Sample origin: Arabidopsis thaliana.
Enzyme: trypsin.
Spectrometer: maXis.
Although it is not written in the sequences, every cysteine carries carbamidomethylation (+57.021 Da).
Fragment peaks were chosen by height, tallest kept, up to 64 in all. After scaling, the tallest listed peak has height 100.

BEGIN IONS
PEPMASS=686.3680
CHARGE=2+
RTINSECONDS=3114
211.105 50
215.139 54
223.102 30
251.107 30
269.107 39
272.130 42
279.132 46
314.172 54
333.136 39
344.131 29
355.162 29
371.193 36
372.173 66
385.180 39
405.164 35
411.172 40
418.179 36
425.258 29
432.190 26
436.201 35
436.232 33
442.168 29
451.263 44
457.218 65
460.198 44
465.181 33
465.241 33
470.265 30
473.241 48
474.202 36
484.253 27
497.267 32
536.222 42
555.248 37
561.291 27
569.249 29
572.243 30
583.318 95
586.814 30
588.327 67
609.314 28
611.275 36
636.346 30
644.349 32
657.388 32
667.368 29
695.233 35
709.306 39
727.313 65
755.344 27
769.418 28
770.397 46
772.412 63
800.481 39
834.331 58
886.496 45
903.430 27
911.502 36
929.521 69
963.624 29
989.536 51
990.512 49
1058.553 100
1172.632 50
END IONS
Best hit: AELEEIVHYLR
Estimated probability: 95%
Formula: C62H98N16O19; Error: +1.5 ppm; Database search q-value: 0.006; Order not shown by the fragments: A1-L3, I6-V7, Y9-R11
Identified fragments:
314.172: b3
451.263: y3
588.327: y4
800.481: y6
911.502: y7-H2O
929.521: y7
1058.553: y8